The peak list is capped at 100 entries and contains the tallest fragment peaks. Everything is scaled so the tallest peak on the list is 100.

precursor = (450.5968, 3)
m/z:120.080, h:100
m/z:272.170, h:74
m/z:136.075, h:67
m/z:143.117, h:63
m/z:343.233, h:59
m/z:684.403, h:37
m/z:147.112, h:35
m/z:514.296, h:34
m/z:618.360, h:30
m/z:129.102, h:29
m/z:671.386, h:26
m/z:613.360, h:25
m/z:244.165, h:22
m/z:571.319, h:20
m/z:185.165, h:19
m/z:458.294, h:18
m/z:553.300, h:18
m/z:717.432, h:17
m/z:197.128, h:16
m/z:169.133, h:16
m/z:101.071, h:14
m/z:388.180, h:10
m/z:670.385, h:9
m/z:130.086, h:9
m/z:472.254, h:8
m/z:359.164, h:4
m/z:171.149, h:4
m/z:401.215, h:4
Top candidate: VGEAPVIAVIEPR (0.99)
Mods: none; Theoretical neutral mass: 1348.7715 Da; Intensity explained: 28%; Bond coverage: 6 of 12; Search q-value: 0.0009; Stretches of unproven order: V1-V6, P12-R13
Annotated peaks: 272.170 -> y2; 401.215 -> y3; 514.296 -> y4; 613.360 -> y5; 684.403 -> y6; 553.300 -> b6; 129.102 -> a2
Probably co-isolated: TSQAFVVFQPVK (3+), giving 147.112 -> y1; 343.233 -> y3; 388.180 -> b4; 618.360 -> y5; 717.432 -> y6

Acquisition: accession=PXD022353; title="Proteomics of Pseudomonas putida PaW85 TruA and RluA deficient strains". Sample species: Pseudomonas putida KT2440. Sample details: strain: PaW85 (KT2440 isogenic); material: whole cells; genotype: rluA deletion; medium: M9 glucose + casamino acids; time: mid-log phase. Digestion of the proteins employed trypsin. Data acquired on LTQ Orbitrap XL.